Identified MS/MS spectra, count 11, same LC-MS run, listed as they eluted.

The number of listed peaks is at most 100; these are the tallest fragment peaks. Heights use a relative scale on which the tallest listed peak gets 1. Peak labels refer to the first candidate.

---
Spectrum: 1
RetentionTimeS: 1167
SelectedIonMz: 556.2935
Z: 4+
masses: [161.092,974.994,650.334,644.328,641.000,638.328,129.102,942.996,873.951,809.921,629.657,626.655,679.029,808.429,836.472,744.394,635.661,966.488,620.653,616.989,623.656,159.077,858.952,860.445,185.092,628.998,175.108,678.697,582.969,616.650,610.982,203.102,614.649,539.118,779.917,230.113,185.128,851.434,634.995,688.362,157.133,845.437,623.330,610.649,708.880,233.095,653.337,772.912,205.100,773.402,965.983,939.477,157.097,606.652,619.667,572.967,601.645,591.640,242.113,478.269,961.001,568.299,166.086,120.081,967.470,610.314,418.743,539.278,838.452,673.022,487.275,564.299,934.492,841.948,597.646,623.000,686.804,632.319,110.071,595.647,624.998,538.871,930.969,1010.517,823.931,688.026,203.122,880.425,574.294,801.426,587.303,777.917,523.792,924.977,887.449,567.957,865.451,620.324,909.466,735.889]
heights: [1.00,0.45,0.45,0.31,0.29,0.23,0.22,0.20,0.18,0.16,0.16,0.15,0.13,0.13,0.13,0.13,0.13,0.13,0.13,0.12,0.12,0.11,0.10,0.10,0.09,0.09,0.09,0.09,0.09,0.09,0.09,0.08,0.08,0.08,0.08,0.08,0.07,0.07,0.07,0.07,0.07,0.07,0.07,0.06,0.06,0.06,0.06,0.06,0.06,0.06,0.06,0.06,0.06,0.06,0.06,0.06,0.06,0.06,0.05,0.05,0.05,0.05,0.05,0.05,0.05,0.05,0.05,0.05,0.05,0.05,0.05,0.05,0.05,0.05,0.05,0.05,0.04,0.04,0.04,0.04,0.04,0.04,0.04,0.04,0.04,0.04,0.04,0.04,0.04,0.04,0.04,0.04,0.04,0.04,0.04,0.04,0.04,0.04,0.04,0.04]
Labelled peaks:
161.092	y2+ +AA
934.492	y10+
836.472	b6+
418.743	b6++
487.275	b7++ +H
708.880	b11++
744.394	b12++ +A
809.921	b13++ +M
860.445	b14++ +T
939.477	b16++ +TG
626.655	b16+++
974.994	b17++ +A
650.334	b17+++
688.026	b18+++ +I
478.269	b7-H2O++
735.889	b12-NH3++
851.434	b14-H2O++
930.969	b16-NH3++
965.983	b17-H2O++
966.488	b17-NH3++
230.113	TGA internal
110.071	imm. H
688.362	b18+++ 13C
Best candidate: RLKM(ox)YKHSNNKAMTTGAIAA
Match confidence: high, 99%
Alternatives: none close

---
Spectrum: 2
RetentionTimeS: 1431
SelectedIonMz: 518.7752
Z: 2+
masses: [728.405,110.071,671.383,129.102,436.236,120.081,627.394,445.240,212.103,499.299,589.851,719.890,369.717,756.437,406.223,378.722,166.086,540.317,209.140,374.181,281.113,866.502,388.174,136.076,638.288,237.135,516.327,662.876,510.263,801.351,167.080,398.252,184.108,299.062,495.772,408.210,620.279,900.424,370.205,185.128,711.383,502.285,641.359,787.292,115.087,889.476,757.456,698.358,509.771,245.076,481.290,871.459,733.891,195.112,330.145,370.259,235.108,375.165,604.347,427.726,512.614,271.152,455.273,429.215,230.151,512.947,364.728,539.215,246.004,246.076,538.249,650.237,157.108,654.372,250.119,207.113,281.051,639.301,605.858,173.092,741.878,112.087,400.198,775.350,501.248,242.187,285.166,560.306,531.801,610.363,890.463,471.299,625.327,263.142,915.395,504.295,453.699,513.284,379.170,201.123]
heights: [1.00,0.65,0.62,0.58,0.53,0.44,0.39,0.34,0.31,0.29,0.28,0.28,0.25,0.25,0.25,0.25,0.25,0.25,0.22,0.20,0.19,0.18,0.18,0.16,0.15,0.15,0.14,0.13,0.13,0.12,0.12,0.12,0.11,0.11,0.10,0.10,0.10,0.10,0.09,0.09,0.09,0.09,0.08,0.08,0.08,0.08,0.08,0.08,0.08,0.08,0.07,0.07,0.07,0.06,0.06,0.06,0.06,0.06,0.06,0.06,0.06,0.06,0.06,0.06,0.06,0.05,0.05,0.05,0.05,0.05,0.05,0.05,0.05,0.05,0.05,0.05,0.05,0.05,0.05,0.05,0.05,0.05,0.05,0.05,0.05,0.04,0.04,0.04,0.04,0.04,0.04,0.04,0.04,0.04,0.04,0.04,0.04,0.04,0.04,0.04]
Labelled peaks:
166.086	y1+ +F
281.113	y2+ +D
538.249	y4+ +KE
639.301	y5+ +T
285.166	b2+ +RQ
398.252	b3+ +I
499.299	b4+ +T
627.394	b5+ +K
756.437	b6+ +E
378.722	b6++
871.459	b7+ +D
436.236	b7++
481.290	b4-H2O+
610.363	b5-NH3+
369.717	b6-H2O++
370.205	b6-NH3++
427.726	b7-NH3++
370.259	a3+
509.771	parent-H2O++
510.263	parent-NH3++
112.087	imm. R-NH3
120.081	imm. F
Best candidate: RQITKEDF
Match confidence: high, 99%
Alternatives: none close
Probably mixed in: HVDGQTHML (2+, m/z 519.25): b2+ 237.135, y2+ 263.142, y4+ 501.248, b6+ 638.288, b7+ 775.350, y8+ 900.424

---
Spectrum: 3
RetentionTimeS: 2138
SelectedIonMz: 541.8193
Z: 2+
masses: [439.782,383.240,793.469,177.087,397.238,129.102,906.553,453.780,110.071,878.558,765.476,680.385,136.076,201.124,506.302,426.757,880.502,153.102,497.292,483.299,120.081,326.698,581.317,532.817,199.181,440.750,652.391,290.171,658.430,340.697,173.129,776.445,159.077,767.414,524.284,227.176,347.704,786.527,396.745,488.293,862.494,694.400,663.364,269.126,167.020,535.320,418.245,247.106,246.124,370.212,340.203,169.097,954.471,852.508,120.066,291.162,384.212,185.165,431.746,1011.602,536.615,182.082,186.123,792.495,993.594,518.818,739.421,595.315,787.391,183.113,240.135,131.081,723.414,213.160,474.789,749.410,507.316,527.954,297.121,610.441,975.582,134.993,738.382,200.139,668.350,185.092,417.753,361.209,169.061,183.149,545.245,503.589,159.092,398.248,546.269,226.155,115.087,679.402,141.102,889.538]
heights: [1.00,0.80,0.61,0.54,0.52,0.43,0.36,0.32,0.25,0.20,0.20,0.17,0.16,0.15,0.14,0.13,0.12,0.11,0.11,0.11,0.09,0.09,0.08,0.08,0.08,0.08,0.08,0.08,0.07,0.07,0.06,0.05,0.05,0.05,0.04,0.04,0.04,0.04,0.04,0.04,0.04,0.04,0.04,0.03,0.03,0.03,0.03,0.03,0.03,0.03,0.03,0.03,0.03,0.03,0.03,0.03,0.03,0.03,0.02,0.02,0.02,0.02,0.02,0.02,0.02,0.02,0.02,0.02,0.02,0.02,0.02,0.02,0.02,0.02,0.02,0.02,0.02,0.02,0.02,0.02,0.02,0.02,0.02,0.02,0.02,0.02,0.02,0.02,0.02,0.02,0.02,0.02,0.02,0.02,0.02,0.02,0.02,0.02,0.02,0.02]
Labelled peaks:
177.087	y2+ +SA
290.171	y3+ +I
658.430	y6+ +RVI
786.527	y7+ +K
169.061	b2+ +(pyro)-QG
297.121	b4+ +GA
581.317	b6+ +KR
291.162	b6++
680.385	b7+ +V
340.697	b7++
793.469	b8+ +I
397.238	b8++
906.553	b9+ +I
453.780	b9++
993.594	b10+ +S
497.292	b10++
159.077	y2-H2O+
663.364	b7-NH3+
776.445	b8-NH3+
975.582	b10-H2O+
488.293	b10-H2O++
269.126	a4+
652.391	a7+
765.476	a8+
878.558	a9+
532.817	parent-H2O++
Best candidate: (pyro)-QGGAKRVIISA
Match confidence: high, 99%
Alternatives: none close

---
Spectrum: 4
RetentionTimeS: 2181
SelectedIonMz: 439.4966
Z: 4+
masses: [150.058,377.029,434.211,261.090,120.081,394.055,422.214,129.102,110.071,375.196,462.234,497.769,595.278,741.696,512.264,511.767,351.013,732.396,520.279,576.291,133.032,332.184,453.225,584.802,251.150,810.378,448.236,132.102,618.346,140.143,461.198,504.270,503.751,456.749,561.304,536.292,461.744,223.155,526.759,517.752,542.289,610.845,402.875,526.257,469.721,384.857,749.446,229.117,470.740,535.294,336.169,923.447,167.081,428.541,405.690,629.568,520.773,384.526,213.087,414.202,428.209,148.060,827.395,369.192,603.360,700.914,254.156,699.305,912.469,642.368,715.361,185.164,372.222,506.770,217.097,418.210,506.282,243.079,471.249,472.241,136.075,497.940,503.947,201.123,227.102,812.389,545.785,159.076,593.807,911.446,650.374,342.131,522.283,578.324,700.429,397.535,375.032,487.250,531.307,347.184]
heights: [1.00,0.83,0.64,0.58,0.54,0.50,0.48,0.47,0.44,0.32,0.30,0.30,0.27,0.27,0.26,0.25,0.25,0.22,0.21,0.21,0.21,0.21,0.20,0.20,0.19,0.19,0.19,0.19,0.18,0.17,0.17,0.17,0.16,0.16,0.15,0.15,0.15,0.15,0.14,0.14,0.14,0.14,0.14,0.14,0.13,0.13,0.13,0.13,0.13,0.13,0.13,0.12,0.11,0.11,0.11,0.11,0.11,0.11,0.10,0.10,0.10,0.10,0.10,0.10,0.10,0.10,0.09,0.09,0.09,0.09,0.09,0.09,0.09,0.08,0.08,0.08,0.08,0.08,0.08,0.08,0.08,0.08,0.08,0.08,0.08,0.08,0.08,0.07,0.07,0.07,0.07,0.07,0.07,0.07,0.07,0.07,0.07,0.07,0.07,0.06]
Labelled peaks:
132.102	y1+ +L
472.241	y4+ +PEN
561.304	y9++
610.845	y10++ +V
251.150	b2+ +HL
422.214	b4+ +NG
535.294	b5+ +I
578.324	b10++
642.368	b11++ +K
503.947	b13+++ +PE
229.117	y2-NH3+
347.184	b3-H2O+
223.155	a2+
110.071	imm. H
Best candidate: HLNGIVHRDLKPENL
Match confidence: fairly high, 90%
Alternatives: none close

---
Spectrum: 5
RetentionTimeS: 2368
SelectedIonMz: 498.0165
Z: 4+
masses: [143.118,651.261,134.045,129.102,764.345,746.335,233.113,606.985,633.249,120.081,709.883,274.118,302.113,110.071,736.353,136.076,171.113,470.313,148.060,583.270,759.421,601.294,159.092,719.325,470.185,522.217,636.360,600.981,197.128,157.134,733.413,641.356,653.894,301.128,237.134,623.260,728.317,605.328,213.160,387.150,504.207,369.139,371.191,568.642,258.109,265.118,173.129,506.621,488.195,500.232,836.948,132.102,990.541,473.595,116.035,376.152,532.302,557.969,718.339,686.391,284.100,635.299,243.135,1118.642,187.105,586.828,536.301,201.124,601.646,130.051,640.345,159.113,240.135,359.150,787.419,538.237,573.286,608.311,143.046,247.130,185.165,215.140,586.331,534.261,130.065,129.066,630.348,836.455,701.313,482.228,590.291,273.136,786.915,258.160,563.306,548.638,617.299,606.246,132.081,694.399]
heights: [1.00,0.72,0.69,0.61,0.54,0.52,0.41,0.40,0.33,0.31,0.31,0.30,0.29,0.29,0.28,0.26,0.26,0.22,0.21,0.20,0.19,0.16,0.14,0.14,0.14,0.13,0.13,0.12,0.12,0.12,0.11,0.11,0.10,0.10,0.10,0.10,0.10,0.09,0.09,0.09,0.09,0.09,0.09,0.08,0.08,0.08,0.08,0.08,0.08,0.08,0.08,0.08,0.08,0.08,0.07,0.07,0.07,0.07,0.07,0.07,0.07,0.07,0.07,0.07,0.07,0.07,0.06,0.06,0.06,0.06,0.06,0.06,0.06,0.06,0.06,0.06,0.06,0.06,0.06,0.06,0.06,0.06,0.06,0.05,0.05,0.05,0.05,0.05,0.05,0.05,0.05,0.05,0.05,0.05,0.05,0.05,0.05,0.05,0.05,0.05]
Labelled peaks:
148.060	y1+ +E
247.130	y2+ +V
733.413	y6+
990.541	y9+ +GSL
1118.642	y10+ +K
641.356	y11++ +Y
709.883	y12++ +H
473.595	y12+++
759.421	y13++ +V
506.621	y13+++
568.642	y14+++ +W
606.985	y15+++ +D
171.113	b2+ +AV
130.051	y1-H2O+
143.118	a2+
538.237	DWVH internal
110.071	imm. H
136.076	imm. Y
159.092	imm. W
Best candidate: AVDWVHYKGSLKEKTVE
Match confidence: high, 99%
Alternatives: none close

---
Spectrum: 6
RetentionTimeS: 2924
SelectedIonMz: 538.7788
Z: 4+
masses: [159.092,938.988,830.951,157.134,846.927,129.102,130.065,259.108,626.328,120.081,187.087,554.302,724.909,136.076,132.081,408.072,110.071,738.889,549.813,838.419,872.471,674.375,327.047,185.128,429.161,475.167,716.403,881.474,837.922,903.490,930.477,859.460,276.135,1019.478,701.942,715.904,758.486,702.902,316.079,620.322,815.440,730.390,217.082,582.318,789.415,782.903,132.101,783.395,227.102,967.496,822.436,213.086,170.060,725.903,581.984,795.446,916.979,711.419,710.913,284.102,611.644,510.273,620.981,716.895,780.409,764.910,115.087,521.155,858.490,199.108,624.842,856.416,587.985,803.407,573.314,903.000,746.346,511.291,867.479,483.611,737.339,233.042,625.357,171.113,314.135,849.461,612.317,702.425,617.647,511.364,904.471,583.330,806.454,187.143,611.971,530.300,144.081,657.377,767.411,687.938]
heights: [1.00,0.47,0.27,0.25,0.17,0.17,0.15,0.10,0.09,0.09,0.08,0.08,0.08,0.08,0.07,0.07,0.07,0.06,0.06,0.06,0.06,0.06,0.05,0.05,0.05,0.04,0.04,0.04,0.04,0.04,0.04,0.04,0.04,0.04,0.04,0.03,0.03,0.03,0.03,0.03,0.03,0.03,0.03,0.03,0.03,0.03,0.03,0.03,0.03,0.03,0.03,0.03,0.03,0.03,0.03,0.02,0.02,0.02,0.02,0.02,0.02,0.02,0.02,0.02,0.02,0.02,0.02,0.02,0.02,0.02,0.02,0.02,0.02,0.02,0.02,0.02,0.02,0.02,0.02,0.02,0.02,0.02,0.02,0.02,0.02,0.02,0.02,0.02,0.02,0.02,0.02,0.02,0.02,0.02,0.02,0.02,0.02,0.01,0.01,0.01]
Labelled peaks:
276.135	y2+ +WA
185.128	b2+ +AI
583.330	b5+ +QNR
858.490	b7+ +FK
724.909	b12++
483.611	b12+++
830.951	b14++ +PD
554.302	b14+++
881.474	b15++ +T
587.985	b15+++
938.988	b16++ +D
626.328	b16+++
715.904	b12-H2O++
716.403	b12-NH3++
822.436	b14-NH3++
872.471	b15-H2O++
930.477	b16-NH3++
157.134	a2+
171.113	TP-CO internal
199.108	TP internal
213.086	PD internal
217.082	DT internal
314.135	TPD internal
429.161	PDTD internal
510.273	FKYA internal
120.081	imm. F
136.076	imm. Y
159.092	imm. W
Best candidate: AIQNRFKYARVTPDTDWA
Match confidence: high, 99%
Alternatives: none close

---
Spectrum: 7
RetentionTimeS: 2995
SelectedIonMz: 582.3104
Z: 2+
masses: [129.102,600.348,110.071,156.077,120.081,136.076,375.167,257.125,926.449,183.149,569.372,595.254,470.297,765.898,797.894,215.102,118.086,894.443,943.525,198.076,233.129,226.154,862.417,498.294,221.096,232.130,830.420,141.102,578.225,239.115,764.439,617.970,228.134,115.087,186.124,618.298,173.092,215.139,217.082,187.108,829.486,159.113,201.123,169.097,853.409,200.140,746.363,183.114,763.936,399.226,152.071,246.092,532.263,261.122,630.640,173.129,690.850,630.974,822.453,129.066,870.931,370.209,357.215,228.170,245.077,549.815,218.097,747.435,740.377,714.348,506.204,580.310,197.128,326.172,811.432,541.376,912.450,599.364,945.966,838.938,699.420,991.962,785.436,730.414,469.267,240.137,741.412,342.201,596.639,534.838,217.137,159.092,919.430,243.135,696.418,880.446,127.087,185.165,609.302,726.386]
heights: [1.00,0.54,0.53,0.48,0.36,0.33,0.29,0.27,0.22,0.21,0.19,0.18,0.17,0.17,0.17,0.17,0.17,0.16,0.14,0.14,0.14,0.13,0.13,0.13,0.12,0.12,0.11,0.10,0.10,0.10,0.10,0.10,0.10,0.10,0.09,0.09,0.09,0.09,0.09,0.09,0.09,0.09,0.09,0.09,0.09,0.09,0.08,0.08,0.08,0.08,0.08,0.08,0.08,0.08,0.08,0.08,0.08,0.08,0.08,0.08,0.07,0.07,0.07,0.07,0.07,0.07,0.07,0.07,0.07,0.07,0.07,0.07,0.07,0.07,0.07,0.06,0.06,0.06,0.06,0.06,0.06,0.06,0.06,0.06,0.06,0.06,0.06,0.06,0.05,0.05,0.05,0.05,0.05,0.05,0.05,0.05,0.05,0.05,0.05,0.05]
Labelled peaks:
221.096	y2+ +MA
595.254	y5+ +PYN
228.170	b2+ +VK
357.215	b3+ +E
470.297	b4+ +I
569.372	b5+ +V
829.486	b7+ +PY
943.525	b8+ +N
578.225	y5-NH3+
919.430	y8-NH3+
136.076	imm. Y
Best candidate: VKEIVPYNMA
Match confidence: fairly high, 90%
Alternatives: none close

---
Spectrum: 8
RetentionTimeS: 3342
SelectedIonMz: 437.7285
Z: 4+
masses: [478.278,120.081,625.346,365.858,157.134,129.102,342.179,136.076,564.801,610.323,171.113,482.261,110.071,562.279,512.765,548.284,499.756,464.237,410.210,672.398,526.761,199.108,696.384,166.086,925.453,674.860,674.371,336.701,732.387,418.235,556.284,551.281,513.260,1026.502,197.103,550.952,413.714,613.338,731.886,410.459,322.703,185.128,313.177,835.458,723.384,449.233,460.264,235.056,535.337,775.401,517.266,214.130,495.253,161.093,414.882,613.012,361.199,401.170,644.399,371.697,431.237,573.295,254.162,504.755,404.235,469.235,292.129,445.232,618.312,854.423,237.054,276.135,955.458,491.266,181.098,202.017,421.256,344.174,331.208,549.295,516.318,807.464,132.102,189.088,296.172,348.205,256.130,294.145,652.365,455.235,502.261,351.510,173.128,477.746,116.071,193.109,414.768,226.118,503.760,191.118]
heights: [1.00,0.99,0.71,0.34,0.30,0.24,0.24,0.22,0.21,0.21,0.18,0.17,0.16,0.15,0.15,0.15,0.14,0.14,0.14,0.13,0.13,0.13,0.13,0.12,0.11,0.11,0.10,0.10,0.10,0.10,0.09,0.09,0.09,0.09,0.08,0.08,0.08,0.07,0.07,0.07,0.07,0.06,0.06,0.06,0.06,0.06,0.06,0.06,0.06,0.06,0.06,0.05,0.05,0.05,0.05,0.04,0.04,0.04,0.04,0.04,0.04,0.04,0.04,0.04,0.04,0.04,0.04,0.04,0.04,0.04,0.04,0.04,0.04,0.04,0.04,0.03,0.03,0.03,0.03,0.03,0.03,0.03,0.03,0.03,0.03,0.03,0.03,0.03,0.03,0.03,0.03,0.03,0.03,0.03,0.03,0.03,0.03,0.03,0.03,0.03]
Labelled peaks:
166.086	y1+ +F
421.256	y3+ +RV
478.278	y4+ +G
625.346	y5+ +F
313.177	y5++
696.384	y6+ +A
503.760	y8++ +FY
610.323	y10++ +GR
674.371	y11++ +K
731.886	y12++ +D
775.401	y13++ +S
517.266	y13+++
550.952	y14+++ +T
199.108	b2+ +PT
401.170	b4+ +SD
371.697	b7++ +KGR
445.232	b8++ +F
526.761	b9++ +Y
351.510	b9+++
562.279	b10++ +A
495.253	b13+++ +FGR
460.264	y4-H2O+
573.295	y9-NH3++
181.098	b2-H2O+
256.130	b5-H2O++
171.113	a2+
161.093	TS-CO internal
189.088	TS internal
214.130	GR internal
276.135	AFG internal
361.199	GRF internal
120.081	imm. F
136.076	imm. Y
551.281	y14+++ 13C
732.387	y12++ 13C
Best candidate: PTSDKGRFYAFGRVF
Match confidence: high, 99%
Alternatives: none close

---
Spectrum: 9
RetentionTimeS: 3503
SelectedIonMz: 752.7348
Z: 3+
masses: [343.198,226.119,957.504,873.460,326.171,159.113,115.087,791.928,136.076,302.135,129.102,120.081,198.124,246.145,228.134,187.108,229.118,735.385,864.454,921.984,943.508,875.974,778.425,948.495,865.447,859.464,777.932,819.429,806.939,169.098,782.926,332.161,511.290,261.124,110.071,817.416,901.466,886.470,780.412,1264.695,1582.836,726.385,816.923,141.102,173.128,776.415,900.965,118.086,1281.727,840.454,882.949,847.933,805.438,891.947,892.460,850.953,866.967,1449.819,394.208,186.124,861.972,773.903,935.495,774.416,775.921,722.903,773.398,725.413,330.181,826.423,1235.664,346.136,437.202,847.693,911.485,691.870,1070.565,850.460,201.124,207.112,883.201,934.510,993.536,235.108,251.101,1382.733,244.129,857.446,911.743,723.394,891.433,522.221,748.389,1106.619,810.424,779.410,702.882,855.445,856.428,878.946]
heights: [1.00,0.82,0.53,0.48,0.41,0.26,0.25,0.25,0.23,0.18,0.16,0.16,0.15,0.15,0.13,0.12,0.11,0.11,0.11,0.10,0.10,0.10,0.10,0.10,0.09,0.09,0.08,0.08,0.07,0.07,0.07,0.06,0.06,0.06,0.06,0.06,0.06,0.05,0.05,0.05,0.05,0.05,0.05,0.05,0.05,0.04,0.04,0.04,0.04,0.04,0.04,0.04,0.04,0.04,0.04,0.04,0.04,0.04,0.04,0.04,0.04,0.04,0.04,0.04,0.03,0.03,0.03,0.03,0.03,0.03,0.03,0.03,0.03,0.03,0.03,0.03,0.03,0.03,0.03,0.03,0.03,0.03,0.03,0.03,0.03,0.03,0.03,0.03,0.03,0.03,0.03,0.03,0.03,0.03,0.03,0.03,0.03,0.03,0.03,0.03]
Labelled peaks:
118.086	y1+ +V
246.145	y2+ +Q
343.198	y3+ +P
511.290	y5+ +PA
187.108	b2+ +SV
302.135	b3+ +D
522.221	b5+ +YG
865.447	b8+ +KKS
993.536	b9+ +K
1106.619	b10+ +L
1235.664	b11+ +E
1382.733	b12+ +F
691.870	b12++
735.385	b13++ +S
1582.836	b14+ +I
791.928	b14++
873.460	b15++ +Y
921.984	b16++ +P
957.504	b17++ +A
228.134	y2-H2O+
229.118	y2-NH3+
326.171	y3-NH3+
857.446	y8-NH3+
169.098	b2-H2O+
726.385	b13-H2O++
782.926	b14-H2O++
864.454	b15-H2O++
948.495	b17-H2O++
159.113	a2+
173.128	SI-CO internal
186.124	GK internal
198.124	PQ-CO internal
201.124	SI internal
207.112	FS-CO internal
226.119	PQ internal
235.108	FS internal
261.124	YP internal
332.161	YPA internal
394.208	PAPQ internal
120.081	imm. F
136.076	imm. Y
Best candidate: SVDYGKKSKLEFSIYPAPQV
Match confidence: high, 99%
Alternatives: none close

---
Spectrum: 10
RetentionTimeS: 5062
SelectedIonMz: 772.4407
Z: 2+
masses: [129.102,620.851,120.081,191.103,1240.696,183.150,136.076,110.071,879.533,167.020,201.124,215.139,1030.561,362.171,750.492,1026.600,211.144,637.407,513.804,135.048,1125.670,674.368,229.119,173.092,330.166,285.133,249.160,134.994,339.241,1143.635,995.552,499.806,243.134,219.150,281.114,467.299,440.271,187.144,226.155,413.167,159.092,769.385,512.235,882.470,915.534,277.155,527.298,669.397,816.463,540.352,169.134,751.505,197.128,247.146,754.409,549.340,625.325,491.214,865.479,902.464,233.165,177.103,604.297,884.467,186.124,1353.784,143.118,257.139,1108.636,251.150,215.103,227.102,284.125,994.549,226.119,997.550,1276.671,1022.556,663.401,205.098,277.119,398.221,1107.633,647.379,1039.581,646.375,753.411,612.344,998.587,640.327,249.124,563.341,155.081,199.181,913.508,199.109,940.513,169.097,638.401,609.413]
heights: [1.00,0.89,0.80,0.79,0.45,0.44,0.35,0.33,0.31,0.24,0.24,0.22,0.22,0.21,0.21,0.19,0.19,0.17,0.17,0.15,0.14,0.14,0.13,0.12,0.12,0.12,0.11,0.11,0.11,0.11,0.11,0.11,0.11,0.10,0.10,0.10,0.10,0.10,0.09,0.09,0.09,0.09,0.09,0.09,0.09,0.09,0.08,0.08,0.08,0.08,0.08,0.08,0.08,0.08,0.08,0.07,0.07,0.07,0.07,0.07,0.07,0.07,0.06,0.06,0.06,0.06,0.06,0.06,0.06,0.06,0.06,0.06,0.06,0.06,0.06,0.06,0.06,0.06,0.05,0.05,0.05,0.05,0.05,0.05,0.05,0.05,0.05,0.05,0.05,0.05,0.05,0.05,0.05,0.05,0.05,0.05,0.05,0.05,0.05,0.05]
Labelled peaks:
191.103	y2+ +TA
211.144	b2+ +PI
339.241	b3+ +K
467.299	b4+ +Q
637.407	b6+ +GL
750.492	b7+ +L
879.533	b8+ +E
440.271	b8++
1026.600	b9+ +F
513.804	b9++
1125.670	b10+ +V
563.341	b10++
1240.696	b11+ +D
620.851	b11++
1353.784	b12+ +I
173.092	y2-H2O+
1108.636	b10-NH3+
612.344	b11-NH3++
183.150	a2+
609.413	a6+
330.166	DIT internal
362.171	FVD internal
491.214	EFVD internal
120.081	imm. F
Best candidate: PIKQGLLEFVDITA
Match confidence: high, 99%
Alternatives: none close

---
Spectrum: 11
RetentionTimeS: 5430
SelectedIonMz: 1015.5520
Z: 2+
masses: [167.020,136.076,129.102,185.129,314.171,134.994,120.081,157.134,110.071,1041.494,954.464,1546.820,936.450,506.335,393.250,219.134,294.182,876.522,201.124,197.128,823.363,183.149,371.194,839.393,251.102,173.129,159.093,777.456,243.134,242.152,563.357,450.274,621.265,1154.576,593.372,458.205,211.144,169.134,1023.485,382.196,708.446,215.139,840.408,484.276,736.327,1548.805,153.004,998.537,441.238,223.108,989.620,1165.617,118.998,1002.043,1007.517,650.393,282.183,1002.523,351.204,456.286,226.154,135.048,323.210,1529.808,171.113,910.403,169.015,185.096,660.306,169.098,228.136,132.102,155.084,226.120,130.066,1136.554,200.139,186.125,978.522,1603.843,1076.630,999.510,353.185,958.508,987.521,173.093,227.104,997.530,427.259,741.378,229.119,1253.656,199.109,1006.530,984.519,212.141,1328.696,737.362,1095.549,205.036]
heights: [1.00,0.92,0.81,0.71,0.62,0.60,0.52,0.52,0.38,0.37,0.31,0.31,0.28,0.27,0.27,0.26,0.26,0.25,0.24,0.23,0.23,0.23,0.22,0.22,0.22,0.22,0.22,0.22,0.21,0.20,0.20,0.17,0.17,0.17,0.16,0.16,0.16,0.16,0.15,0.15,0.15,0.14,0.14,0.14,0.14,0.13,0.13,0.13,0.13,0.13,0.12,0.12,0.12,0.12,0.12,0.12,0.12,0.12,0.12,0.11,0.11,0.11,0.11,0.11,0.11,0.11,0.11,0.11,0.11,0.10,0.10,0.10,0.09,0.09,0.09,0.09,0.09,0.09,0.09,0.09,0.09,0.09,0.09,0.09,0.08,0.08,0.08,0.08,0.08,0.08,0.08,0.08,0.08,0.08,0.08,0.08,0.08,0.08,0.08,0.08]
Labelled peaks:
132.102	y1+ +L
219.134	y2+ +S
382.196	y3+ +Y
954.464	y9+
1041.494	y10+ +S
1154.576	y11+ +I
1253.656	y12+ +V
1546.820	y15+ +PPV
1603.843	y16+ +G
185.129	b2+ +AL
314.171	b3+ +E
427.259	b4+ +L
484.276	b5+ +G
777.456	b8+ +PPV
876.522	b9+ +V
1076.630	b11+ +IS
201.124	y2-H2O+
839.393	y8-H2O+
936.450	y9-H2O+
1023.485	y10-H2O+
1136.554	y11-H2O+
157.134	a2+
294.182	PPV internal
351.204	GPPV internal
393.250	PPVV internal
506.335	PPVVI internal
136.076	imm. Y
Best candidate: ALELGPPVVISPSLSGMYSL
Match confidence: high, 99%
Alternatives: none close

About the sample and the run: The study covers Escherichia coli and Homo sapiens. The study asks whether proteasome-derived peptides act as antimicrobial defense peptides and how proteasome composition changes during bacterial infection. A549 lung epithelial cells were infected with Salmonella enterica for 1 or 4 hours in triplicate and analysed by whole-cell shotgun proteomics, peptidomics of proteasome-derived peptides (MAPP) and proteasome pull-down proteomics. Experimental condition: strain: A549; material: cells. Digestion enzyme: none used. MS/MS on Orbitrap Exploris 480, fragmentation by HCD.